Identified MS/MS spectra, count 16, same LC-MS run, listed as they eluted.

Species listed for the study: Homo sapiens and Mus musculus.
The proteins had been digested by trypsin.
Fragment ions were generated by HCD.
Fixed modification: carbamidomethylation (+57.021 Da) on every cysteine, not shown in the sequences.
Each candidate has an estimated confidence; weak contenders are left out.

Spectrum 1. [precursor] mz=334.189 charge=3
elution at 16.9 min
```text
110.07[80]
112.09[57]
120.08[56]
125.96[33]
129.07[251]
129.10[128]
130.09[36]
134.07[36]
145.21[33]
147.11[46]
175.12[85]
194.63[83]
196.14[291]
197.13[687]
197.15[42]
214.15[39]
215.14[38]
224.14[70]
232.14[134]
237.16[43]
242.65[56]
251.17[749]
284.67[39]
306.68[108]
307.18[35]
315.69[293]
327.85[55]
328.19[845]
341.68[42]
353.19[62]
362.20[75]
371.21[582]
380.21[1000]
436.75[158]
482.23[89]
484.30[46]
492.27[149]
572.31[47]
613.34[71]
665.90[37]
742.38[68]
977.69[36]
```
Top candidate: QIEELRGR (99%)
Modifications: none
Chemical formula: C41H73N15O14
Intensity explained: 67%
Precursor neutral mass: 999.545 Da
Matched peaks: R-NH3 immonium (112.09) | y1 (175.12) | y3++ (194.63) | a2 (214.15) | b2-H2O (224.14) | y2 (232.14) | y4-NH3++ (242.65) | y4++ (251.17) | y5-H2O++ (306.68) | y5-NH3++ (307.18) | y5++ (315.69) | precursor-H2O+++ (328.19) | b3-H2O (353.19) | y6-H2O++ (371.21) | y6++ (380.21) | y7++ (436.75) | b4-H2O (482.23) | y4-NH3 (484.30) | y5-NH3 (613.34) | y6-NH3 (742.38)

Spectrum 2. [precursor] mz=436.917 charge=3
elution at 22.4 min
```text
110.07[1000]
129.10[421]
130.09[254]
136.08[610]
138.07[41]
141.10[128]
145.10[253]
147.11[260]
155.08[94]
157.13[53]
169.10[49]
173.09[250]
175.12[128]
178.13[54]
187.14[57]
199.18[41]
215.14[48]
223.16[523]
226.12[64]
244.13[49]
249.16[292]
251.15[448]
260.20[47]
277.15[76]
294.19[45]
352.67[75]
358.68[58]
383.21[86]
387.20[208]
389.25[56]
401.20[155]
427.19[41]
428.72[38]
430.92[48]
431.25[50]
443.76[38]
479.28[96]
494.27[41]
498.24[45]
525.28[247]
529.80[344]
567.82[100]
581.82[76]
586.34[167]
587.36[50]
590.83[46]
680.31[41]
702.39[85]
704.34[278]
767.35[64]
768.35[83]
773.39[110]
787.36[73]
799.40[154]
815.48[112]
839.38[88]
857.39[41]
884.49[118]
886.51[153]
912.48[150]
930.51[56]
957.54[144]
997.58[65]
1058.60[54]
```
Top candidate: HLTAALDRGNLK (99%)
Modifications: none
Chemical formula: C56H97N19O17
Intensity explained: 60%
Precursor neutral mass: 1307.729 Da
Matched peaks: H immonium (110.07) | y1-H2O (129.10) | y1-NH3 (130.09) | int(TA-CO) (145.10) | y1 (147.11) | int(TA-H2O) (155.08) | int(TA) (173.09) | int(LT-CO) (187.14) | int(LT) (215.14) | a2 (223.16) | int(TAA-H2O) (226.12) | int(TAA) (244.13) | b2 (251.15) | y2 (260.20) | y5++ (294.19) | precursor-H2O+++ (430.92) | precursor-NH3+++ (431.25) | y8++ (443.76) | y9++ (479.28) | b5 (494.27) | b10++ (525.28) | y10++ (529.80) | b11++ (581.82) | y11++ (586.34) | y5 (587.36) | y6 (702.39) | y7 (815.48) | y8 (886.51) | y9 (957.54) | y10 (1058.60)

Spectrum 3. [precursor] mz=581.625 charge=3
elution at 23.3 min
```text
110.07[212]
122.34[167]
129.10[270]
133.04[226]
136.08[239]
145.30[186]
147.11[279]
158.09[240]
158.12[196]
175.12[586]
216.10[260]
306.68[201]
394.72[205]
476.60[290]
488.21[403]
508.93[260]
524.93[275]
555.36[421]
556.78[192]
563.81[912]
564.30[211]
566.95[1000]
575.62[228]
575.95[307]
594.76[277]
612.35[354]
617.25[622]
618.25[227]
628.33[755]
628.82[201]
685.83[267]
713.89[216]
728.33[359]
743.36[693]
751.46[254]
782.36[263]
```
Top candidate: TRDDEPTCGRPLGIR (90%)
Modifications: only the fixed ones
Chemical formula: C70H119N25O25S
Intensity explained: 46%
Precursor neutral mass: 1741.853 Da
Matched peaks: C(cam) immonium (133.04) | y1-NH3 (158.09) | y1 (175.12) | b4 (488.21) | y5 (555.36) | y10++ (563.81) | precursor-H2O+++ (575.62) | precursor-NH3+++ (575.95) | b10++ (594.76) | b5 (617.25) | y11++ (628.33) | y13++ (743.36)

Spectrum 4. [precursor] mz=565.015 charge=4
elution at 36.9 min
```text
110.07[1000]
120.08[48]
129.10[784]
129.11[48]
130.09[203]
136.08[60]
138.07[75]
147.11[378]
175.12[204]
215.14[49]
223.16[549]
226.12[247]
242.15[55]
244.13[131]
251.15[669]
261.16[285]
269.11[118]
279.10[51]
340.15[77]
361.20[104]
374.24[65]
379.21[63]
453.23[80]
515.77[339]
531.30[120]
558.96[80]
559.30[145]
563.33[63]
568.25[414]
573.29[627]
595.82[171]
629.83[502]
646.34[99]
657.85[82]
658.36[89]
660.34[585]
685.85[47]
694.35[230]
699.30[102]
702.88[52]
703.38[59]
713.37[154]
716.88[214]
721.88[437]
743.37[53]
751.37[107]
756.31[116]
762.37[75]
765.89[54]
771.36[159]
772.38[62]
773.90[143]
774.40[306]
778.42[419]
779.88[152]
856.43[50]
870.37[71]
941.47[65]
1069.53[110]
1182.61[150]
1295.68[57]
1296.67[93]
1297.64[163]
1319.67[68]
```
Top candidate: HMALDMGNEIDTQNRQIDR (99%)
Modifications: none
Chemical formula: C90H149N31O33S2
Intensity explained: 36%
Precursor neutral mass: 2256.031 Da
Matched peaks: H immonium (110.07) | R immonium (129.11) | y1 (175.12) | b2 (269.11) | b3 (340.15) | b4 (453.23) | y8++ (515.77) | y4 (531.30) | b5 (568.25) | y9++ (573.29) | y10++ (629.83) | y11-NH3++ (685.85) | y11++ (694.35) | b6 (699.30) | y12++ (751.37) | b7 (756.31) | y13-NH3++ (771.36) | y13++ (779.88) | b8 (870.37)

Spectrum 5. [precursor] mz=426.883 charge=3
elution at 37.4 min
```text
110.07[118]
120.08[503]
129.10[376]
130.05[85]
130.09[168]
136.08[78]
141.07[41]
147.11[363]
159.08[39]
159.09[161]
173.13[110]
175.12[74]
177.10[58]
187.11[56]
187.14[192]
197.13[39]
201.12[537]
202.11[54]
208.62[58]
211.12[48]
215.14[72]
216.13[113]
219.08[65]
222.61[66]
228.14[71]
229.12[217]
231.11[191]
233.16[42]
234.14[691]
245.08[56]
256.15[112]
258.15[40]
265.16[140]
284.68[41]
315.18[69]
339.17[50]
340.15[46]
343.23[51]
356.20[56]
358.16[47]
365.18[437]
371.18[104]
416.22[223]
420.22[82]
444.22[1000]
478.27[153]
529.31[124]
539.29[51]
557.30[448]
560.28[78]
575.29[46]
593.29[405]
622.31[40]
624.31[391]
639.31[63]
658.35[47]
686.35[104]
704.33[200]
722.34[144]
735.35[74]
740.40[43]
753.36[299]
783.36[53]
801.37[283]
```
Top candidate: ARSELEDIMSK (99%)
Modifications: none
Chemical formula: C52H91N15O20S
Intensity explained: 65%
Precursor neutral mass: 1277.627 Da
Matched peaks: y1-H2O (129.10) | y1-NH3 (130.09) | y1 (147.11) | int(DI-CO) (201.12) | b2-NH3 (211.12) | y2-H2O (216.13) | int(MS) (219.08) | b4++ (222.61) | b2 (228.14) | int(DI) (229.12) | y2 (234.14) | int(ED) (245.08) | b3 (315.18) | int(LED-H2O) (340.15) | int(LED) (358.16) | y3 (365.18) | a4 (416.22) | b4 (444.22) | y4 (478.27) | a5 (529.31) | b5-H2O (539.29) | b5 (557.30) | y5-H2O (575.29) | y5 (593.29) | a6 (658.35) | b6 (686.35) | y6-H2O (704.33) | y6 (722.34) | b7-H2O (783.36) | b7 (801.37)

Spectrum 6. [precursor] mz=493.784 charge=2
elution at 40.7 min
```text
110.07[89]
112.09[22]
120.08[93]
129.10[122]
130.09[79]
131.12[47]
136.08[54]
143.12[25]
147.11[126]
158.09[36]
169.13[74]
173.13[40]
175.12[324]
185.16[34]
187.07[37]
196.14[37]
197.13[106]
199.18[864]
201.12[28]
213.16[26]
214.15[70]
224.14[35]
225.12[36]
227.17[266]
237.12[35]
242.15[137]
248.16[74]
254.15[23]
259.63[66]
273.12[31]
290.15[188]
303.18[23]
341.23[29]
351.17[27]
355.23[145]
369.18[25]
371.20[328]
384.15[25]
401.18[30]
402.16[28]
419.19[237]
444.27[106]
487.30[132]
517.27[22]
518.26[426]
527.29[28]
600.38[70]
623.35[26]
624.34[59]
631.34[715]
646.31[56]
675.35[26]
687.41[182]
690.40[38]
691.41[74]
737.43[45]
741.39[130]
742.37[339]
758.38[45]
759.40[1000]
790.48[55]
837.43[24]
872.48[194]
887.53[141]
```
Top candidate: EGISIAQIR (90%)
Modifications: none
Chemical formula: C42H75N13O14
Intensity explained: 10%
Precursor neutral mass: 985.553 Da
Matched peaks: R-NH3 immonium (112.09) | y1-NH3 (158.09) | y1 (175.12) | b2 (187.07) | b4-H2O (369.18) | y4 (487.30) | y5 (600.38) | y6 (687.41)
Likely also present: LLQLVEDR (2+, m/z 493.29): b2 (227.17) | y2 (290.15) | b3 (355.23) | y3 (419.19) | y4 (518.26) | y5 (631.34) | y6 (759.40) | y7 (872.48)

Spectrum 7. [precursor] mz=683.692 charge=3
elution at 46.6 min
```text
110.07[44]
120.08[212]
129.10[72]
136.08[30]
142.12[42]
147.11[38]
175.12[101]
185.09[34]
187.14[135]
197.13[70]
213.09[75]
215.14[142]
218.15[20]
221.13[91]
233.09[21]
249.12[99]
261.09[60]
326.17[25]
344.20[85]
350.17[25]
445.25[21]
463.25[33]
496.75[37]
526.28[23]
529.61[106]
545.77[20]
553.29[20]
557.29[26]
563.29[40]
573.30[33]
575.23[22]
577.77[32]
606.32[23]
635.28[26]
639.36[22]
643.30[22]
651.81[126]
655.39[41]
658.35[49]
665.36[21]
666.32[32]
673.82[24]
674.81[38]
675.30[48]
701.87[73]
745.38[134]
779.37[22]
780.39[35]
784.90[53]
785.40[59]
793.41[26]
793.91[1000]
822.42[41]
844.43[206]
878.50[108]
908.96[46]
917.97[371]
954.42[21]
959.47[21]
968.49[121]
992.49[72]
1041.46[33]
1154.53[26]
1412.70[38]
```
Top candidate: ITFTPSSGISSEVTVPRDR (99%)
Modifications: none
Chemical formula: C88H145N25O31
Intensity explained: 68%
Precursor neutral mass: 2048.054 Da
Matched peaks: F immonium (120.08) | y1 (175.12) | int(PS) (185.09) | a2 (187.14) | b2-H2O (197.13) | b2 (215.14) | int(TF-CO) (221.13) | int(TF) (249.12) | b3-H2O (344.20) | int(TFT) (350.17) | b4-H2O (445.25) | b4 (463.25) | y4-NH3 (526.28) | y16+++ (563.29) | y10++ (573.30) | y12++ (658.35) | y13++ (701.87) | y14++ (745.38) | y15-H2O++ (784.90) | y15-NH3++ (785.40) | y15++ (793.91) | y16++ (844.43) | y17-H2O++ (908.96) | y17++ (917.97) | y18++ (968.49)

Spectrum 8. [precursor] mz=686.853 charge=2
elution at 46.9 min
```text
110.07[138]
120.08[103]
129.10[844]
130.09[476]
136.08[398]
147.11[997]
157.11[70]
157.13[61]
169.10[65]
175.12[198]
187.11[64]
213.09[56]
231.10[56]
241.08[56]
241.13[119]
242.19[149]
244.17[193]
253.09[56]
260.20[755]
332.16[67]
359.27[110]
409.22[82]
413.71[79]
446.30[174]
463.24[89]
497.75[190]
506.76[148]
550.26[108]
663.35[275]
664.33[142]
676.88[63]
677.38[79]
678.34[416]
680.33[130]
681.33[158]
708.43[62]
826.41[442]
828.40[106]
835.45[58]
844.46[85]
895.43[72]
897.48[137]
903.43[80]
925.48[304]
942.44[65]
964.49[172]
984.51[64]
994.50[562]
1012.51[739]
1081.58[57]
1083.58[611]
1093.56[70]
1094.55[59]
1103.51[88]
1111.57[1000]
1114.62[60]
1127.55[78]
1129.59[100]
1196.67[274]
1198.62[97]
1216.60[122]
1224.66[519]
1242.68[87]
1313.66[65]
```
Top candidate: RIAEFAFEYAR (90%)
Modifications: none
Chemical formula: C64H93N17O17
Intensity explained: 14%
Precursor neutral mass: 1371.691 Da
Matched peaks: F immonium (120.08) | Y immonium (136.08) | y1-H2O (157.11) | y1 (175.12) | y3 (409.22) | precursor-NH3++ (678.34) | b7 (835.45) | y7 (903.43) | b8 (964.49) | y9 (1103.51) | b9 (1127.55) | y10 (1216.60)
Likely also present: TRYEIYVSVLK (2+, m/z 685.89): y1 (147.11) | y2 (260.20) | y3 (359.27) | y4 (446.30) | b4 (550.26) | b5 (663.35) | b6 (826.41) | b7 (925.48) | b8 (1012.51) | b9 (1111.57) | b10 (1224.66)

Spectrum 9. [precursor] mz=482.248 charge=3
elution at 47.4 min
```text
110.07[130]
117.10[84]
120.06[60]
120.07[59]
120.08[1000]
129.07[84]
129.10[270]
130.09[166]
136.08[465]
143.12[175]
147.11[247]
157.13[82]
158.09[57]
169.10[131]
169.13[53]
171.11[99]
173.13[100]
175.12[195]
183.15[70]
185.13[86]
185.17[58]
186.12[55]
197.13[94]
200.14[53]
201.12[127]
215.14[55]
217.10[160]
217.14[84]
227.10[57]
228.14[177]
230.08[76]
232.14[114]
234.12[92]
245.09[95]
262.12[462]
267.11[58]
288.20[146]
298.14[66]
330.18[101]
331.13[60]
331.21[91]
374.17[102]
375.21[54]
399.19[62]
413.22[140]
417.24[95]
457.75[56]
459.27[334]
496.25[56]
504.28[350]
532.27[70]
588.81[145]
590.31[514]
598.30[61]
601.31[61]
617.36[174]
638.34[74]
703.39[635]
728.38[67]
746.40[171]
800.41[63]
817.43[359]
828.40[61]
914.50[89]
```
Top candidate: NDTVTPAELSELR (99%)
Modifications: none
Chemical formula: C60H101N17O24
Intensity explained: 21%
Precursor neutral mass: 1443.722 Da
Matched peaks: y1-NH3 (158.09) | y1 (175.12) | b2 (230.08) | y2 (288.20) | int(PAE) (298.14) | b3 (331.13) | int(TPAE) (399.19) | y3 (417.24) | y8++ (457.75) | y4 (504.28) | y5 (617.36) | y6 (746.40) | y7-NH3 (800.41) | y7 (817.43) | y8 (914.50)
Likely also present: FNLMQVGR (2+, m/z 482.75): y2 (232.14) | b2 (262.12) | y3 (331.21) | y4 (459.27) | y5 (590.31) | y6 (703.39)

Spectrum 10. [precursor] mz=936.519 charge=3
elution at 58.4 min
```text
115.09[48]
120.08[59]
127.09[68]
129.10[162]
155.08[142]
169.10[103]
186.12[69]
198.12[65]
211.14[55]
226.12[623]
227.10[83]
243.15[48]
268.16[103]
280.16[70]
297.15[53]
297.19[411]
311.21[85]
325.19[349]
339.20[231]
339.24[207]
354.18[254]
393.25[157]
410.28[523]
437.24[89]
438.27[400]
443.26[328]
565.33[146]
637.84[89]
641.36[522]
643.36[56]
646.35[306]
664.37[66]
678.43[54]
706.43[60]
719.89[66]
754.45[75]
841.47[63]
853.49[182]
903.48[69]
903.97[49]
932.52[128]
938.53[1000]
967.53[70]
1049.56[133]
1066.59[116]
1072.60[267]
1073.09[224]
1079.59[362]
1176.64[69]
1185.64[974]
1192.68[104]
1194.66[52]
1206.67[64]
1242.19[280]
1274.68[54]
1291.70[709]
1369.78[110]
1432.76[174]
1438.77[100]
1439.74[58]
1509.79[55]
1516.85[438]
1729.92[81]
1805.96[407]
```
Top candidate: GPAVLPEPLKPQAAFPQQPSLPTPAQK (99%)
Modifications: none
Chemical formula: C130H207N33O36
Intensity explained: 81%
Precursor neutral mass: 2806.535 Da
Matched peaks: F immonium (120.08) | a2 (127.09) | y1-H2O (129.10) | b2 (155.08) | int(PA) (169.10) | a3 (198.12) | int(LP) (211.14) | b3 (226.12) | int(PAV) (268.16) | int(PQA) (297.15) | a4 (297.19) | b4 (325.19) | int(PLK) (339.24) | int(PQQ) (354.18) | a5 (410.28) | int(LPEP) (437.24) | b5 (438.27) | y4 (443.26) | int(PEPLK) (565.33) | y12-NH3++ (637.84) | y6 (641.36) | y12++ (646.35) | b7 (664.37) | y13++ (719.89) | y7 (754.45) | y8 (841.47) | y17++ (903.48) | y9 (938.53) | y18++ (967.53) | y10-NH3 (1049.56) | y10 (1066.59) | y20++ (1072.60) | y11-H2O (1176.64) | y22++ (1185.64) | y11 (1194.66) | y23++ (1242.19) | y12-NH3 (1274.68) | y12 (1291.70) | b14 (1369.78) | y13 (1438.77) | b15 (1516.85) | y17 (1805.96)

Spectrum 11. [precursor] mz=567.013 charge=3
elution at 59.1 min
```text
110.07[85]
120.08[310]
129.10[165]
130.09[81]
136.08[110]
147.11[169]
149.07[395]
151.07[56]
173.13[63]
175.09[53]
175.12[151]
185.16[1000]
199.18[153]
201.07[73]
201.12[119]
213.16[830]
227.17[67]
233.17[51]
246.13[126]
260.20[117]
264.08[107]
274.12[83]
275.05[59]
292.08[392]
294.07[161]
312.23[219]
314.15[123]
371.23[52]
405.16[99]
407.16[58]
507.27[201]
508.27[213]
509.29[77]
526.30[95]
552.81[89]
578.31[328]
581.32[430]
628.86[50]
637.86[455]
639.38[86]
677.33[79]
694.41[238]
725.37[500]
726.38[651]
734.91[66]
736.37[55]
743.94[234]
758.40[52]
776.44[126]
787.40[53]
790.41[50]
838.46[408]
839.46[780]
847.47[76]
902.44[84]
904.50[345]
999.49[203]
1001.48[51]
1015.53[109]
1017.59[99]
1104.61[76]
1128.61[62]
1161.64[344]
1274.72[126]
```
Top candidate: LVVLIGSLGAHLHELK (99%)
Modifications: none
Chemical formula: C79H135N21O20
Intensity explained: 48%
Precursor neutral mass: 1698.017 Da
Matched peaks: H immonium (110.07) | y1-H2O (129.10) | y1-NH3 (130.09) | y1 (147.11) | int(SL-CO) (173.13) | a2 (185.16) | int(LI-CO) (199.18) | int(SL) (201.12) | b2 (213.16) | int(LI) (227.17) | y2 (260.20) | b3 (312.23) | y3-H2O (371.23) | y4 (526.30) | y10++ (552.81) | y11++ (581.32) | y12-H2O++ (628.86) | y12++ (637.86) | y5 (639.38) | y13++ (694.41) | y14++ (743.94) | y6 (776.44) | y7 (847.47) | y8 (904.50) | y9 (1017.59) | y10 (1104.61) | y11 (1161.64) | y12 (1274.72)

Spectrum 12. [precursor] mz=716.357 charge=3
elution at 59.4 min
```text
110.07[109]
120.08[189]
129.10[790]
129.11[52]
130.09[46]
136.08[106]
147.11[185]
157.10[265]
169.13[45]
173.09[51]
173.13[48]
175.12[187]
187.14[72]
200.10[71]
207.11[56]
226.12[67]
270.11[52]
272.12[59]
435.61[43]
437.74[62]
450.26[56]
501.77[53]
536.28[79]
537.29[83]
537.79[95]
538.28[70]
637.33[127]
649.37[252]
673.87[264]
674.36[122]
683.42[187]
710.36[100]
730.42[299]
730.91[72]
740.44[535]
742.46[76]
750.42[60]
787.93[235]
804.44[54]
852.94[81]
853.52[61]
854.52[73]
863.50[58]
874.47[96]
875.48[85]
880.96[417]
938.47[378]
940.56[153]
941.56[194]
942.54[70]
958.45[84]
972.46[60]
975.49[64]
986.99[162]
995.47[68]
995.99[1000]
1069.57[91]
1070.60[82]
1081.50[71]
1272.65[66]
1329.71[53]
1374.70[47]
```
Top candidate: GVDDGEDIPRETLIGIYER (99%)
Modifications: none
Chemical formula: C92H147N25O34
Intensity explained: 53%
Precursor neutral mass: 2146.049 Da
Matched peaks: a2 (129.10) | R immonium (129.11) | Y immonium (136.08) | b2 (157.10) | y1 (175.12) | b3 (272.12) | y9-H2O++ (538.28) | y5 (637.33) | y11++ (673.87) | precursor-H2O+++ (710.36) | y12++ (730.42) | y6 (750.42) | y13++ (787.93) | y7 (863.50) | y15++ (880.96) | y16++ (938.47) | b18++ (986.99) | y17++ (995.99) | y11-NH3 (1329.71)

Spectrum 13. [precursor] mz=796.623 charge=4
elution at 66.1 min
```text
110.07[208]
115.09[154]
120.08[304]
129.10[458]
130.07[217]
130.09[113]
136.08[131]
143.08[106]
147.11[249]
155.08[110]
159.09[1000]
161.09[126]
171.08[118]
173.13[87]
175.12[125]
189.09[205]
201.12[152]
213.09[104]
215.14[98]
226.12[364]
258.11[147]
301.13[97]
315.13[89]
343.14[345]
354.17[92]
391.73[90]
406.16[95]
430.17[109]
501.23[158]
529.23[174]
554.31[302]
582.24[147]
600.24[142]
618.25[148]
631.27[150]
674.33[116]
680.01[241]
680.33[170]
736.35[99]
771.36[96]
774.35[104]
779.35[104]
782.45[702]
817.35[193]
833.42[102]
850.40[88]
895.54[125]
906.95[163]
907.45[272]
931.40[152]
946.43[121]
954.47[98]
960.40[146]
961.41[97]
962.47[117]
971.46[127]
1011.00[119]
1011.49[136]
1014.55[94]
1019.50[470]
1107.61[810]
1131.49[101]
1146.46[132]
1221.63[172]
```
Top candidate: STSGPGMPMNWPQFEEWNPDLPHTTAKK (90%)
Modifications: none
Chemical formula: C142H207N37O43S2
Intensity explained: 72%
Precursor neutral mass: 3182.463 Da
Matched peaks: H immonium (110.07) | F immonium (120.08) | y1-H2O (129.10) | y1-NH3 (130.09) | y1 (147.11) | int(GP) (155.08) | W immonium (159.09) | a2 (161.09) | b2-H2O (171.08) | b2 (189.09) | int(PD) (213.09) | int(PQ) (226.12) | b3-H2O (258.11) | int(NW) (301.13) | b4-H2O (315.13) | int(PMN) (343.14) | y7++ (391.73) | int(EWN) (430.17) | int(PMNW) (529.23) | y10++ (554.31) | b7-H2O (600.24) | b7 (618.25) | int(PQFEE) (631.27) | y17+++ (680.01) | y7 (782.45) | int(PQFEEW) (817.35) | y14++ (833.42) | y8 (895.54) | y15++ (906.95) | y15++ M+1 (907.45) | b10 (960.40) | y16-NH3++ (962.47) | y17-NH3++ (1011.00) | y17++ (1019.50) | y10 (1107.61) | b11 (1146.46)

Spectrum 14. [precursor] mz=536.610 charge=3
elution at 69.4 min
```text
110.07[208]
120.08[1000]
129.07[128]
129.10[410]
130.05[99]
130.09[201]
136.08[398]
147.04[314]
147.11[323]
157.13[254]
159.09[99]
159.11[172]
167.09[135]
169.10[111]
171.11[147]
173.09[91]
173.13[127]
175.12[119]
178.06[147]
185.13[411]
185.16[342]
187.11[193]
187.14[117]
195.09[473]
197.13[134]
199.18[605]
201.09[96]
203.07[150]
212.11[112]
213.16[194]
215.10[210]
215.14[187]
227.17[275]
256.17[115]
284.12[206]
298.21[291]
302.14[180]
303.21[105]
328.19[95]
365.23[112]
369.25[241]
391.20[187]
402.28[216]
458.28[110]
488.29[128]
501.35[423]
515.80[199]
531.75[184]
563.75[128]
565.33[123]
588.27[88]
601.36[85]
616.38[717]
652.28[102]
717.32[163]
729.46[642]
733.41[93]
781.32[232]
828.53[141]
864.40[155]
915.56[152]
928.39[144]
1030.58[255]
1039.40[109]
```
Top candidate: ILALAPTFEM(+15.99)NPM(+15.99)K (99%)
Modifications: oxidation on M10 and oxidation on M13
Chemical formula: C72H118N16O21S2
Intensity explained: 34%
Precursor neutral mass: 1606.808 Da
Matched peaks: F immonium (120.08) | y1-H2O (129.10) | y1-NH3 (130.09) | y1 (147.11) | a2 (199.18) | b2 (227.17) | int(ALA) (256.17) | b3 (298.21) | int(LALA) (369.25) | y3 (391.20) | y9-CH4SO++ (531.75) | y9++ (563.75) | y5 (652.28) | y6-CH4SO (717.32) | y6 (781.32) | y7-CH4SO (864.40) | y7 (928.39)

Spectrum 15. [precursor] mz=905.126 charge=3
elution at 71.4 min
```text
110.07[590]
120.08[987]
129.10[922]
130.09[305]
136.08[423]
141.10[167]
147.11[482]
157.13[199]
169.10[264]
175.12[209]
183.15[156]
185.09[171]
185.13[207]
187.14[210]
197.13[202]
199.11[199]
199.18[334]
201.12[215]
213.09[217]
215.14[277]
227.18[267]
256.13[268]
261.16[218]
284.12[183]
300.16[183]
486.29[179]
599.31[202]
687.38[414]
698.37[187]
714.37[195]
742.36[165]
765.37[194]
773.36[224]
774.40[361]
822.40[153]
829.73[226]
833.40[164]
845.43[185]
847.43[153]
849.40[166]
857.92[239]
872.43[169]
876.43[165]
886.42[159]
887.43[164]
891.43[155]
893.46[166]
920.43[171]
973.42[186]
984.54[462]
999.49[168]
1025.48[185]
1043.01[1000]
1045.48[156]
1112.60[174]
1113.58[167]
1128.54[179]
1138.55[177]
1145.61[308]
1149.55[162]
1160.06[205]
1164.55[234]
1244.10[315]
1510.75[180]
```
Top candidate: LLPASFPCIFGPGEDQPLSPEASRK (90%)
Modifications: only the fixed ones
Chemical formula: C122H189N31O37S
Intensity explained: 44%
Precursor neutral mass: 2712.356 Da
Matched peaks: F immonium (120.08) | y1-H2O (129.10) | y1-NH3 (130.09) | y1 (147.11) | a2 (199.18) | b2 (227.18) | int(PAS) (256.13) | int(PGE) (284.12) | y6 (687.38) | y7 (774.40) | y16-NH3++ (849.40) | y16++ (857.92) | y9 (984.54) | y19++ (1043.01) | y10 (1112.60) | y21++ (1160.06) | y23++ (1244.10) | y14 (1510.75)

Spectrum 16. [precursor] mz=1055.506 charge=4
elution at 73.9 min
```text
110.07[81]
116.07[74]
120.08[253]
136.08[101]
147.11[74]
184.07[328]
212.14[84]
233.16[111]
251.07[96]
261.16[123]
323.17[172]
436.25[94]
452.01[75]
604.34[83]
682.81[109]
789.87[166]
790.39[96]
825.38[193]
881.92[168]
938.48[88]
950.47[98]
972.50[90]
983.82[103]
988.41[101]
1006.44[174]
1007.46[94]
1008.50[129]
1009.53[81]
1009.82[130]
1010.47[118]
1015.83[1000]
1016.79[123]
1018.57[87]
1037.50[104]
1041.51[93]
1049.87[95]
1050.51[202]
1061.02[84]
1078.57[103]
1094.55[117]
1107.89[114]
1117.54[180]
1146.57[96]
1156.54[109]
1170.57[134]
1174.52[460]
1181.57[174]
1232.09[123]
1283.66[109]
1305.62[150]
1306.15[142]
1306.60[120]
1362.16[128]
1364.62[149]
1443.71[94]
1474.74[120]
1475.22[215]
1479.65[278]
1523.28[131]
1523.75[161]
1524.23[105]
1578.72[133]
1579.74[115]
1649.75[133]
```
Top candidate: FILGEEDDSPAPPQLFTELDELLAVDGQEMEWKETAR (90%)
Modifications: none
Chemical formula: C187H284N44O65S
Intensity explained: 52%
Precursor neutral mass: 4217.995 Da
Matched peaks: F immonium (120.08) | a2 (233.16) | b2 (261.16) | int(PPQ) (323.17) | int(PPQL) (436.25) | y5 (604.34) | y11++ (682.81) | y13++ (789.87) | y14++ (825.38) | y15++ (881.92) | y16++ (938.48) | b9-H2O (988.41) | b9 (1006.44) | y26+++ (1015.83) | y8 (1050.51) | b11 (1174.52) | y20++ (1181.57) | y21++ (1232.09) | y22++ (1305.62) | y23++ (1362.16) | y11 (1364.62) | y25++ (1474.74) | y12 (1479.65) | y13 (1578.72) | y14 (1649.75)